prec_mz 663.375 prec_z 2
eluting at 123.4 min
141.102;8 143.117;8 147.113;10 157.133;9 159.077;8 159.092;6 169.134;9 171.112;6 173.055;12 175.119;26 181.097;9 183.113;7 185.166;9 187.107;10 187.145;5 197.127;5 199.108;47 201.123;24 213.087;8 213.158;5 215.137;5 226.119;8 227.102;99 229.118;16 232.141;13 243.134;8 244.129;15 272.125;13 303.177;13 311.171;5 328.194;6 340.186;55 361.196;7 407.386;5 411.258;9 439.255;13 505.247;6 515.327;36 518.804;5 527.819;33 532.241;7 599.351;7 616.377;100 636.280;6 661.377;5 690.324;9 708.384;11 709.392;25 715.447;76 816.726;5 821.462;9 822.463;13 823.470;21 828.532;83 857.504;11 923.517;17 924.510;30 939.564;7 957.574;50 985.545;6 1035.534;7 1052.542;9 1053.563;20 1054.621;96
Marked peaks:
- 175.12: y1 +R
- 232.14: y2 +G
- 515.33: y5 +GLL
- 616.38: y6 +T
- 715.45: y7 +V
- 828.53: y8 +L
- 957.57: y9 +E
- 1054.62: y10 +P
- 527.82: y10 2+
- 173.06: b2 +GD
- 272.13: b3 +V
- 328.19: y3-NH3
- 599.35: y6-NH3
- 939.56: y9-H2O
- 518.80: y10-H2O 2+
- 244.13: a3
- 143.12: internal GL-CO
- 159.08: internal TG
- 169.13: internal VP-CO
- 171.11: internal GL
- 183.11: internal VT-H2O
- 197.13: internal VP
- 199.11: internal PE-CO
- 201.12: internal VT
- 215.14: internal EL-CO
- 227.10: internal PE
- 243.13: internal EL
- 340.19: internal PEL
- 439.26: internal VPEL
Best hit: GDVPELVTGLLGR
Est. probability: 0.99
Calculated monoisotopic mass: 1324.7351 Da; Matched intensity: 71%; Bond coverage: 9 of 12; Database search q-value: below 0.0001; Protein match: Large extracellular alpha-helicalprotein (Rmet_3531, Q1LHH3); Protein positions: 1737-1749; Protein's organism: Cupriavidus metallidurans

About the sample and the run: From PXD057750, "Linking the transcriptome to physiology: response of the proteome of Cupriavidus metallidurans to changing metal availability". The material is from Cupriavidus metallidurans CH34. Conditions of this sample: medium: Tris-buffered mineral salt medium with sodium gluconate. Peptides were produced with trypsin as the protease. Run on Orbitrap Exploris 480, fragmented with HCD.